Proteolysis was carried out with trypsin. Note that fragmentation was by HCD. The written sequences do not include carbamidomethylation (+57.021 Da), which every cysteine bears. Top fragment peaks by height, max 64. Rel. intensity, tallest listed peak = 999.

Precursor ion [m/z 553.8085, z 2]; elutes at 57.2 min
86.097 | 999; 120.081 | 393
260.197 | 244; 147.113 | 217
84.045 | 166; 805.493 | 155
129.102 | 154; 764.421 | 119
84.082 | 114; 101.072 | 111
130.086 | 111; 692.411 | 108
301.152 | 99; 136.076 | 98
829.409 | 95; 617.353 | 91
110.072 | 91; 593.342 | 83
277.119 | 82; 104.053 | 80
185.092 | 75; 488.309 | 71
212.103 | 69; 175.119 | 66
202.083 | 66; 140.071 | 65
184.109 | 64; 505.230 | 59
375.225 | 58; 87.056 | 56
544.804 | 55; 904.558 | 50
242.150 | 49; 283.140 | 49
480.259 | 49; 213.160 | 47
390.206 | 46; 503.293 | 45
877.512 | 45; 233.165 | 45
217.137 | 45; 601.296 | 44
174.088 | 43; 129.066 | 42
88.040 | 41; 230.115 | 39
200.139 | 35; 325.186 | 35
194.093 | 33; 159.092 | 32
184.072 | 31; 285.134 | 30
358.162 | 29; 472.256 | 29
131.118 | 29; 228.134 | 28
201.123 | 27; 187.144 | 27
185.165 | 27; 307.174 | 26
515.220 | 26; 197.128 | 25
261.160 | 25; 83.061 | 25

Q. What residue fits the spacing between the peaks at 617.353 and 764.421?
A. The difference is 147.068, which corresponds to phenylalanine (F), residue mass 147.068.

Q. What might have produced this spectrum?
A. QTLFELDIK
Confidence: 99%

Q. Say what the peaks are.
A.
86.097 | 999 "imm. L/I"; 120.081 | 393 "imm. F"
260.197 | 244 "y2"; 147.113 | 217 "y1"
84.045 | 166 "imm. E-H2O"; 805.493 | 155 "?"
129.102 | 154 "y1-H2O"; 764.421 | 119 "y6"
84.082 | 114 "imm. K-NH3"; 101.072 | 111 "a1"
130.086 | 111 "y1-NH3"; 692.411 | 108 "?"
301.152 | 99 "?"; 136.076 | 98 "?"
829.409 | 95 "b7-H2O"; 617.353 | 91 "y5"
110.072 | 91 "?"; 593.342 | 83 "?"
277.119 | 82 "internal FE"; 104.053 | 80 "?"
185.092 | 75 "?"; 488.309 | 71 "y4"
212.103 | 69 "b2-H2O"; 175.119 | 66 "?"
202.083 | 66 "?"; 140.071 | 65 "?"
184.109 | 64 "?"; 505.230 | 59 "internal FELD"
375.225 | 58 "y3"; 87.056 | 56 "?"
544.804 | 55 "precursor-H2O 2+"; 904.558 | 50 "?"
242.150 | 49 "?"; 283.140 | 49 "?"
480.259 | 49 "?"; 213.160 | 47 "?"
390.206 | 46 "internal LFE"; 503.293 | 45 "?"
877.512 | 45 "y7"; 233.165 | 45 "internal LF-CO"
217.137 | 45 "?"; 601.296 | 44 "b5-H2O"
174.088 | 43 "?"; 129.066 | 42 "?"
88.040 | 41 "imm. D"; 230.115 | 39 "b2"
200.139 | 35 "?"; 325.186 | 35 "b3-H2O"
194.093 | 33 "?"; 159.092 | 32 "?"
184.072 | 31 "?"; 285.134 | 30 "?"
358.162 | 29 "internal ELD"; 472.256 | 29 "b4-H2O"
131.118 | 29 "?"; 228.134 | 28 "?"
201.123 | 27 "?"; 187.144 | 27 "?"
185.165 | 27 "?"; 307.174 | 26 "?"
515.220 | 26 "?"; 197.128 | 25 "?"
261.160 | 25 "internal LF"; 83.061 | 25 "?"

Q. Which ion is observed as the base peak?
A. m/z 86.097: imm. L/I, the immonium ion of leucine or isoleucine.

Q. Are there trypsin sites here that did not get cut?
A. Count: 0.

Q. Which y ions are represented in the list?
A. y1, y2, y3, y4, y5, y6 and y7.